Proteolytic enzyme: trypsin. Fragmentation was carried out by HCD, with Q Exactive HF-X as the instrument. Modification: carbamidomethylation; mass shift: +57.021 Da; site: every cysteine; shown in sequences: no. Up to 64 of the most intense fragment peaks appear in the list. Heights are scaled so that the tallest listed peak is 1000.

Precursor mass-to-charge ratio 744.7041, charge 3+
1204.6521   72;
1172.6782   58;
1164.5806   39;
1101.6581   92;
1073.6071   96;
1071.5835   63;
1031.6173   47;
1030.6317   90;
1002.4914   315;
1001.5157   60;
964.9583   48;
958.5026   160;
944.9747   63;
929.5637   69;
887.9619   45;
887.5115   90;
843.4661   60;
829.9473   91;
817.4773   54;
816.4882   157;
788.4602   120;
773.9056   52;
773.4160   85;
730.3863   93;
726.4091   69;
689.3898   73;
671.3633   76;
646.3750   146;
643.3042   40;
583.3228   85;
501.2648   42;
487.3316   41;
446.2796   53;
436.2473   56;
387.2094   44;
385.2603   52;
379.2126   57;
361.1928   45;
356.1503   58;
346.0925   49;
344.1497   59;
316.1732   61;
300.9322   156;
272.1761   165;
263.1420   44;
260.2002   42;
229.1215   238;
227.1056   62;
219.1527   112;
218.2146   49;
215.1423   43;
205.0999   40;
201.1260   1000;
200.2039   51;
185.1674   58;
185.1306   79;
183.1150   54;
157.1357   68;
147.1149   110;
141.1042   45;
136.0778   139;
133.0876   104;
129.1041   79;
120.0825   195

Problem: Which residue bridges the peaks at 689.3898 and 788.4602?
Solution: Gap of 99.0704 observed, consistent with residue mass 99.0684 for valine (V).

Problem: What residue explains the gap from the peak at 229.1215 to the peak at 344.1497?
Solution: The residue mass of aspartate (D) is 115.0269, which matches the gap of 115.0282.

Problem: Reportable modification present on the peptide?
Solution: No, none to report.

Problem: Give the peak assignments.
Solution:
m/z 147.1149: y1
m/z 260.2002: y2
m/z 487.3316: y4
m/z 689.3898: y6
m/z 788.4602: y7
m/z 1073.6071: y9
m/z 1204.6521: y10
m/z 671.3633: y11^2
m/z 773.4160: y13^2
m/z 829.9473: y14^2
m/z 944.9747: y16^2
m/z 1002.4914: y17^2
m/z 229.1215: b2
m/z 344.1497: b3
m/z 129.1041: y1-18
m/z 201.1260: a2
m/z 205.0999: int GF
m/z 346.0925: int DDD
m/z 120.0825: immonium F

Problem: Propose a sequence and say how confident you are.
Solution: DLDDDLGFHMWVVSDNLLK (0.99)

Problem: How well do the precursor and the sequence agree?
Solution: The theoretical value, m/z 744.6929, yields a relative error of +15.0 ppm.

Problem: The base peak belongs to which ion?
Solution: The ion observed at m/z 201.1260 is a2. It represents the first 2 residues (DL), charge 1+, minus CO.

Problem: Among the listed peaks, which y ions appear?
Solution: y1, y2, y4, y6, y7, y9, y10, y11, y13, y14, y16 and y17.

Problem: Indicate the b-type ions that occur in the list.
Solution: b2 and b3.